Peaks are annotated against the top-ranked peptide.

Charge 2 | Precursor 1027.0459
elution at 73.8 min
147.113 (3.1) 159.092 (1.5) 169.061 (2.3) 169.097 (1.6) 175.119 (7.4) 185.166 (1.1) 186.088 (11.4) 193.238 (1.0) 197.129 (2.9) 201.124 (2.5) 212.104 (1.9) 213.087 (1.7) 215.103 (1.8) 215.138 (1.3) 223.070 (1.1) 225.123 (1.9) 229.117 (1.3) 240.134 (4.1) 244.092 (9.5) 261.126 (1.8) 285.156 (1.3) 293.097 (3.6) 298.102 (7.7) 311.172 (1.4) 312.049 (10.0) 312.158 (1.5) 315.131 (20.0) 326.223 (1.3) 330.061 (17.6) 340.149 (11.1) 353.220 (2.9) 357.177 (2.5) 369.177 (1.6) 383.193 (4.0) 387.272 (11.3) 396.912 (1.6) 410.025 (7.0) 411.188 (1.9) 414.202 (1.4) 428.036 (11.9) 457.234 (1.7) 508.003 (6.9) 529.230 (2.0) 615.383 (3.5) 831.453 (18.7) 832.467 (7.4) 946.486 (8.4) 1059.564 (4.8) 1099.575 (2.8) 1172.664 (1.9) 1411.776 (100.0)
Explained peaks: 175.119 y1; 387.272 y3; 615.383 y5; 831.453 y7; 946.486 y8; 1059.564 y9; 1172.664 y10; 1411.776 y13; 186.088 b2; 315.131 b3; 169.061 b2-NH3; 298.102 b3-NH3; 411.188 b4-NH3; 169.097 internal-PA; 197.129 internal-VP; 201.124 internal-ID-CO; 215.103 internal-DV; 229.117 internal-ID; 240.134 internal-PAA; 244.092 internal-NE; 312.158 internal-DVP; 353.220 internal-PAAL; 357.177 internal-NEI; 383.193 internal-DVPA
Putative peptide: ANEIDVPAALIDSEIDVLR [confident, 99%]
Modifications: none
Error: +1.6 ppm
Explained intensity: 69%
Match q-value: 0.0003
Measured neutral mass: 2052.077 Da
Stretches of unproven order: A1-N2, I4-V6, P7-A9, S13-E14, I15-D16, V17-L18

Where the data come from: enzyme=trypsin.